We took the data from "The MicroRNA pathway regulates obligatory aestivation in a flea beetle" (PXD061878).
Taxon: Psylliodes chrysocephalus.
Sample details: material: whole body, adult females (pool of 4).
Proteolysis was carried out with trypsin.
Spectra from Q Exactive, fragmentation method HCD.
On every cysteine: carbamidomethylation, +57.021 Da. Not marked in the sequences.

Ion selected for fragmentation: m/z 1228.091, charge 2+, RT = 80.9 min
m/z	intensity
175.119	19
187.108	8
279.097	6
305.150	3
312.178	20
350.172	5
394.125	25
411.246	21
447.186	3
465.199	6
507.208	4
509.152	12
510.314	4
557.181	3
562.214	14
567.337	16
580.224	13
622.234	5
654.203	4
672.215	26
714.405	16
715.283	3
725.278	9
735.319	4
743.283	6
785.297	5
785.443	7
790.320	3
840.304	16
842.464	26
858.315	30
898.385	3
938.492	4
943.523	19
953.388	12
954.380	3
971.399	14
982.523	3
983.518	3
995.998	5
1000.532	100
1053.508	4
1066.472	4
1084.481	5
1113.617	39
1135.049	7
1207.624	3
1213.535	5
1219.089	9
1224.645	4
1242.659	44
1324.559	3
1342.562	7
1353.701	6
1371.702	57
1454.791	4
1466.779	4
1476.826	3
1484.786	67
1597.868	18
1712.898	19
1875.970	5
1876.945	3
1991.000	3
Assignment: SVYDDYDILEEIGTGAFGVVHR
Probability: 99%
Alternatives: -
Molecular formula: C110H163N27O37 | Calculated monoisotopic mass: 2454.1703 Da | Explained intensity: 89% | Backbone bonds with an ion: 19 of 21 | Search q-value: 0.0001 | Species: Psylliodes chrysocephalus | Precursor neutral mass: 2454.167 Da
Matched peaks: 175.119 = y1, 312.178 = y2, 411.246 = y3, 510.314 = y4, 567.337 = y5, 714.405 = y6, 785.443 = y7, 842.464 = y8, 1000.532 = y10, 1113.617 = y11, 1242.659 = y12, 1371.702 = y13, 1484.786 = y14, 1597.868 = y15, 1712.898 = y16, 1875.970 = y17, 938.492 = y17^2, 1991.000 = y18, 995.998 = y18^2, 1053.508 = y19^2, 1135.049 = y20^2, 187.108 = b2, 350.172 = b3, 465.199 = b4, 580.224 = b5, 743.283 = b6, 858.315 = b7, 971.399 = b8, 1084.481 = b9, 1213.535 = b10, 1342.562 = b11, 982.523 = y10-H2O, 1224.645 = y12-H2O, 1353.701 = y13-H2O, 1466.779 = y14-H2O, 447.186 = b4-H2O, 562.214 = b5-H2O, 725.278 = b6-H2O, 840.304 = b7-H2O, 953.388 = b8-H2O, 1066.472 = b9-H2O, 1324.559 = b11-H2O, 1219.089 = precursor-H2O^2, 279.097 = YD internal, 394.125 = YDD internal, 507.208 = DYDI internal, 509.152 = DDYD internal, 983.518 = y10-H2O iso1